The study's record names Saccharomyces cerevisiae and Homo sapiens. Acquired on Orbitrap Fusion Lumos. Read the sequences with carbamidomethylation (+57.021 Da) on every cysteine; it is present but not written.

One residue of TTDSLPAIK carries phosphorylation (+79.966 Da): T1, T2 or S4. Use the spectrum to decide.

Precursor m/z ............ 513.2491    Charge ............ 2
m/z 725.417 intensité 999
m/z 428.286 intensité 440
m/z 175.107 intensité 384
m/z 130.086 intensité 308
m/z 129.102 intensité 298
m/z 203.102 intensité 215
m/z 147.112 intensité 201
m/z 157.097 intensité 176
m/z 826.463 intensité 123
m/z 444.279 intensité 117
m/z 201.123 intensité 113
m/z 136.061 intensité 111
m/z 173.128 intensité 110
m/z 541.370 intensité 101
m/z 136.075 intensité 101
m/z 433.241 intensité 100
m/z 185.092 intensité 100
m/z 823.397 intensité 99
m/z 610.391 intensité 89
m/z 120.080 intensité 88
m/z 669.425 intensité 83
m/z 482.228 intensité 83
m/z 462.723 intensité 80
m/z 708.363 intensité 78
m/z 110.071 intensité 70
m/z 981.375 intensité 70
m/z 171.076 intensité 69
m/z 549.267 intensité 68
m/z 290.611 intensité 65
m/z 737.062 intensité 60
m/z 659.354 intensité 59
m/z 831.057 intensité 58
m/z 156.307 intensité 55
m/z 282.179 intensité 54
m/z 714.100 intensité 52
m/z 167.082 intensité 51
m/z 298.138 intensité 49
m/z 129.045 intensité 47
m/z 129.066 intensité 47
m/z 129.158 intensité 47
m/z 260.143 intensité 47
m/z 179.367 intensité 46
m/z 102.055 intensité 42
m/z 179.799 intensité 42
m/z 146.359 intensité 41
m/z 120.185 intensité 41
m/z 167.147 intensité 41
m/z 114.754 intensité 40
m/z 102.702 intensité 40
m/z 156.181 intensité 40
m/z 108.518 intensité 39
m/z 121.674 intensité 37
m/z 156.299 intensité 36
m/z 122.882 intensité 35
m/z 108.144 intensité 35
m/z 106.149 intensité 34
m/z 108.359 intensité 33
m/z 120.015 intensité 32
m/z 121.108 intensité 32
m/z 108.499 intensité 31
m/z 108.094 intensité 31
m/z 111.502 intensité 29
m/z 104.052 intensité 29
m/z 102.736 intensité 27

Take b2 at 203.102, y6 at 708.363 and y7 at 823.397: this evidence fits S4 and not T2. Ion(s) b2 at 203.102, y8²⁺ at 462.723 and y7 at 823.397: match for S4, no match for T1. The position is S4, as in TTDS[Phospho]LPAIK.

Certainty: near certain
Annotation:
y7-H3PO4 725.42
y4 428.29
a2 175.11
y1-NH3 130.09
y1-H2O 129.10
b2 203.10
y1 147.11
y8-H3PO4 826.46
y5 541.37
b2-H2O 185.09
y7 823.40
y6-H3PO4 610.39
y8²⁺ 462.72
y6 708.36
LPA internal 282.18